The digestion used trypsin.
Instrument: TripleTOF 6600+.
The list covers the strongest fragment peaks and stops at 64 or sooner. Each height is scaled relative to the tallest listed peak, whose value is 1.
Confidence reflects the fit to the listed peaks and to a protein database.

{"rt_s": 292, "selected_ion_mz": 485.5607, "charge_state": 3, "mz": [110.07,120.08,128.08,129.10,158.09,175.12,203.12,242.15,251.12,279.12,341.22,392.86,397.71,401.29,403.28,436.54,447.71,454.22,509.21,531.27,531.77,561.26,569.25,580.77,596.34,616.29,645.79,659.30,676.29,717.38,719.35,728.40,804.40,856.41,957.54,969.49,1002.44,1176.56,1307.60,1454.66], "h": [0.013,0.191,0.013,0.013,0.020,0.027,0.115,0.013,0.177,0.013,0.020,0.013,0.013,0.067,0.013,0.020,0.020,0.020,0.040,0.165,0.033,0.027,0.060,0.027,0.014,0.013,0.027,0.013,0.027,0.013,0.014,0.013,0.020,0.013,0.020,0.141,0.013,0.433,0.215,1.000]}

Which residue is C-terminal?
R (arginine).

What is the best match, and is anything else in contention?
FMDTRKDEQER
Probability: 0.99

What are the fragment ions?
1454.66: p
1176.56: y_9
1307.60: y_10
120.08: F immonium
251.12: a_2
531.27: y_8(2+)
561.26: y_4
175.12: y_1
645.79: y_10-17(2+)
676.29: y_5
158.09: y_1-17
447.71: b_7(2+)
804.40: y_6
279.12: b_2
392.86: y_9(3+)